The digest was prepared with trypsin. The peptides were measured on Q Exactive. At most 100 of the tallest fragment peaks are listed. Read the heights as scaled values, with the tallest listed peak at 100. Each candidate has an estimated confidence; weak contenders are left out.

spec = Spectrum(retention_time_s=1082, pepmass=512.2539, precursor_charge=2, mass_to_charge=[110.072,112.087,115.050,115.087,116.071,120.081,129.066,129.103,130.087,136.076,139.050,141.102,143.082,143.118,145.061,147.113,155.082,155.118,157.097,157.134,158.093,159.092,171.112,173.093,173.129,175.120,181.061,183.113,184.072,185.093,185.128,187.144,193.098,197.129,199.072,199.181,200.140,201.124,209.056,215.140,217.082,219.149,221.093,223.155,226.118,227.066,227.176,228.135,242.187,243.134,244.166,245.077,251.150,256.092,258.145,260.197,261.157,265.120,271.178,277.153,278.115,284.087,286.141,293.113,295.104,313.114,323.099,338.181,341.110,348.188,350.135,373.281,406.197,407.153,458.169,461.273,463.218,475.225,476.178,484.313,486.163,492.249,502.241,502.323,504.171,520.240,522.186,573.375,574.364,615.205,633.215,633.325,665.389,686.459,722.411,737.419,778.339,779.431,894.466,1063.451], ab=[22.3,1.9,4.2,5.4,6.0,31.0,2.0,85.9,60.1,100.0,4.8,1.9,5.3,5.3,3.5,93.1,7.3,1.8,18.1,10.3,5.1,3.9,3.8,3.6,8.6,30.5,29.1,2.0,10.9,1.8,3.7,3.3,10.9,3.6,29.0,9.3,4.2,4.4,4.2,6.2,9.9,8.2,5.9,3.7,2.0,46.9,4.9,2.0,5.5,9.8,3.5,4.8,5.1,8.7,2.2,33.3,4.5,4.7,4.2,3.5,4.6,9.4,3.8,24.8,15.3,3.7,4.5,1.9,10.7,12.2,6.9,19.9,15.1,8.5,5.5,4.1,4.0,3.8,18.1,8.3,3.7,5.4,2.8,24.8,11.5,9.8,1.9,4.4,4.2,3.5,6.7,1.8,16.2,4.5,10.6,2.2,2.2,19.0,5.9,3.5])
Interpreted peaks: y1 = 147.113, y2 = 260.197, y3 = 373.281, y4 = 502.323, y5 = 665.389, y6 = 722.411, y7 = 779.431, y8 = 894.466, b2 = 245.077, b5 = 522.186, y1-H2O = 129.103, y1-NH3 = 130.087, y2-H2O = 242.187, y4-H2O = 484.313, b2-H2O = 227.066, b3-H2O = 284.087, b4-H2O = 341.110, b5-H2O = 504.171, b6-H2O = 633.215, a2 = 217.082, GG internal = 115.050, GY-CO internal = 193.098, II-CO internal = 199.181, EI-CO internal = 215.140, GY internal = 221.093, II internal = 227.176, EI internal = 243.134, YE-CO internal = 265.120, GGY internal = 278.115, YE internal = 293.113, GYE internal = 350.135, YEI internal = 406.197, GYEI internal = 463.218, imm. Y = 136.076
ID: EDGGYEIIK
Confidence: 0.99
Modified residues: none; Formula: C45H70N10O17; Theoretical neutral mass: 1022.4920 Da; Bonds covered: 8 of 8; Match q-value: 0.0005; Order taken from the database: none